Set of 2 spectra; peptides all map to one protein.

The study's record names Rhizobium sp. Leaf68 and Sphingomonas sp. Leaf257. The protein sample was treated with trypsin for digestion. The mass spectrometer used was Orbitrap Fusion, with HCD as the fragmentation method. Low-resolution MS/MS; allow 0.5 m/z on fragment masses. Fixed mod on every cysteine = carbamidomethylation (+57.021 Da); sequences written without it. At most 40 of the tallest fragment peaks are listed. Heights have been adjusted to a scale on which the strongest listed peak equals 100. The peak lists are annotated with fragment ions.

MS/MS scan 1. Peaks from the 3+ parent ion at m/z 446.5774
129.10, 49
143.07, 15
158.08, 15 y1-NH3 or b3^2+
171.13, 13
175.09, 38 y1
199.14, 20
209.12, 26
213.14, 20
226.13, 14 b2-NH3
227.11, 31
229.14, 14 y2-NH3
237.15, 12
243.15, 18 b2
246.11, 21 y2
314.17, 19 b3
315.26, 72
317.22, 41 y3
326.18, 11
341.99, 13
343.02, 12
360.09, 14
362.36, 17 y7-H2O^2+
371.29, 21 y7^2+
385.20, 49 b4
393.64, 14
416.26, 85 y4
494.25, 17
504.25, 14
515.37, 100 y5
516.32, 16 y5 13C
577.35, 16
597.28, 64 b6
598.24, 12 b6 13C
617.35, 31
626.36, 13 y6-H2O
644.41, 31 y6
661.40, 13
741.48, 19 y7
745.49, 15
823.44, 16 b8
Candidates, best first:
1) NKAAPDPEVVAAR (very strong)

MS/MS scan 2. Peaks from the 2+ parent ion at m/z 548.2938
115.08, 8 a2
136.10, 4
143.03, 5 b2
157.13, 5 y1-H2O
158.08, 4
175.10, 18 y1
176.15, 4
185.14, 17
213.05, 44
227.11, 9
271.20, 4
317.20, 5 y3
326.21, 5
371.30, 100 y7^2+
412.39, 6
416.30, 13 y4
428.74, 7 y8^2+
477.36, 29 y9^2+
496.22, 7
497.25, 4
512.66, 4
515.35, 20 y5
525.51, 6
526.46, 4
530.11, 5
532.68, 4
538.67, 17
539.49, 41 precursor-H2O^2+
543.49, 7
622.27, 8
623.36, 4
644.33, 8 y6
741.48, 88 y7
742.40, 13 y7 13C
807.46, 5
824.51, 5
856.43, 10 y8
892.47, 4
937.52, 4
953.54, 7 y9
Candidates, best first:
1) AAPDPEVVAAR (very strong)

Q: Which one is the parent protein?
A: DUF6481 family protein (N4G62_06455, A0ABU5LNZ6, Sphingomonas sanguinis).

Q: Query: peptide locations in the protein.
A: NKAAPDPEVVAAR (29-41), AAPDPEVVAAR (31-41).

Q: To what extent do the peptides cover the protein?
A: Of 120 residues, they cover 13 (11%).